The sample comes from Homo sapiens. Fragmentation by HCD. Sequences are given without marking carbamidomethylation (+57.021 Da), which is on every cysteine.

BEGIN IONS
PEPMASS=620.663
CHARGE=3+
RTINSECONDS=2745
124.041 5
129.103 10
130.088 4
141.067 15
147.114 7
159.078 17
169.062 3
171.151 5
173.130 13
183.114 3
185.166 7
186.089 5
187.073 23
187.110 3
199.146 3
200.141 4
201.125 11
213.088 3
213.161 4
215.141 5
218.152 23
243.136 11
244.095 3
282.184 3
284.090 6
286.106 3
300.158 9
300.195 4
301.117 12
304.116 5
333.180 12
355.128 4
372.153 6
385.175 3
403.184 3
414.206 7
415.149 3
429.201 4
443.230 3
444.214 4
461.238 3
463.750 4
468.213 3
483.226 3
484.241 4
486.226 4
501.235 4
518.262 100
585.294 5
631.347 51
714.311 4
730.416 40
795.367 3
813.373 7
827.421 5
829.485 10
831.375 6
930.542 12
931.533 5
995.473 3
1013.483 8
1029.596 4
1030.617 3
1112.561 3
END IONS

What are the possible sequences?
GELETSDVVTVVLGQDAK
Probability correct: 99%

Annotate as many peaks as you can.
129.103 (y1-H2O), 130.088 (y1-NH3), 147.114 (y1), 159.078 (a2), 169.062 (b2-H2O), 171.151 (int VV-CO), 185.166 (int VL-CO), 186.089 (int GQ), 187.073 (b2), 199.146 (int VV), 200.141 (y2-H2O), 201.125 (y2-NH3), 213.161 (int VL), 215.141 (int EL-CO), 218.152 (y2), 243.136 (int EL), 244.095 (int QD), 282.184 (int VVT-H2O), 286.106 (int TSD-H2O), 300.158 (b3), 300.195 (int VVT), 301.117 (int GQD), 304.116 (int TSD), 333.180 (y3), 372.153 (int GQDA), 403.184 (int TSDV), 429.201 (b4), 443.230 (y4-H2O), 444.214 (y4-NH3), 461.238 (y4), 501.235 (y5-NH3), 518.262 (y5), 631.347 (y6), 730.416 (y7), 813.373 (b8-H2O), 829.485 (y8), 831.375 (b8), 930.542 (y9), 1013.483 (b10-H2O), 1029.596 (y10), 1112.561 (b11-H2O)

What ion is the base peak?
At m/z 518.262 the ion is y5, which denotes the last 5 residues (GQDAK), charge 1+.

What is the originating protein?
Nectin-4 (NECTIN4, Q96NY8), residues 32 to 49.

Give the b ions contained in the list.
b2, b3, b4 and b8.